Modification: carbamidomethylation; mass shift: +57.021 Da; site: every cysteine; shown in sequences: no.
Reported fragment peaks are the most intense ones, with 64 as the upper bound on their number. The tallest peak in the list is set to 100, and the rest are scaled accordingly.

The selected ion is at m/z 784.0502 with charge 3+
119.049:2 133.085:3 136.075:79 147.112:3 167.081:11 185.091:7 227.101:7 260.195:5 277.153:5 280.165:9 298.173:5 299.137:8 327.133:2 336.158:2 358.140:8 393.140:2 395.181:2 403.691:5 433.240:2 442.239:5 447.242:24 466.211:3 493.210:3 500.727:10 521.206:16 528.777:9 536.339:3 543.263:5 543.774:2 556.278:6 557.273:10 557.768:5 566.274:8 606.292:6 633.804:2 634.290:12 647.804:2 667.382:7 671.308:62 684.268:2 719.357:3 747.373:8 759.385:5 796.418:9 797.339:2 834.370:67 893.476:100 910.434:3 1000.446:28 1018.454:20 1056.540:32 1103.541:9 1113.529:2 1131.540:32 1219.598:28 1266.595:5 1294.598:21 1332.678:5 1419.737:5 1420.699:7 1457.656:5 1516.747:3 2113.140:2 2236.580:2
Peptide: DRAVNDYPSLYYPEMYILK
Probability: 99%
Alternative assignments: none
Mods: none | Error: -2.7 ppm | Intensity explained: 90% | Source protein: M-phase inducer phosphatase 2 (CDC25B, P30305) | Location: 505-523 | Taxon: Homo sapiens | Residues the ladder does not order: D1-V4, Y16-I17
Fragment ions:
- 136.075: imm Y
- 147.112: y1
- 167.081: internal PS-H2O
- 185.091: internal PS
- 227.101: internal PE
- 260.195: y2
- 277.153: internal LY
- 280.165: internal PSL-H2O
- 298.173: internal PSL
- 299.137: internal YY-CO
- 327.133: internal YY
- 336.158: b6++
- 358.140: internal PEM
- 393.140: internal NDY
- 442.239: b4
- 447.242: y7++
- 466.211: b8++
- 500.727: b9-H2O++
- 521.206: internal YPEM
- 528.777: y8++
- 536.339: y4
- 556.278: b5
- 557.273: b10-H2O++
- 566.274: b10++
- 634.290: internal PEMYI
- 647.804: b11++
- 667.382: y5
- 671.308: b6
- 747.373: internal PEMYIL
- 796.418: y6
- 834.370: b7
- 893.476: y7
- 1000.446: b9-H2O
- 1018.454: b9
- 1056.540: y8
- 1103.541: a10
- 1113.529: b10-H2O
- 1131.540: b10
- 1219.598: y9
- 1294.598: b11
- 1332.678: y10
- 1457.656: b12

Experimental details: Origin (species): Homo sapiens. The digestion used trypsin. Ion dissociation was performed by HCD.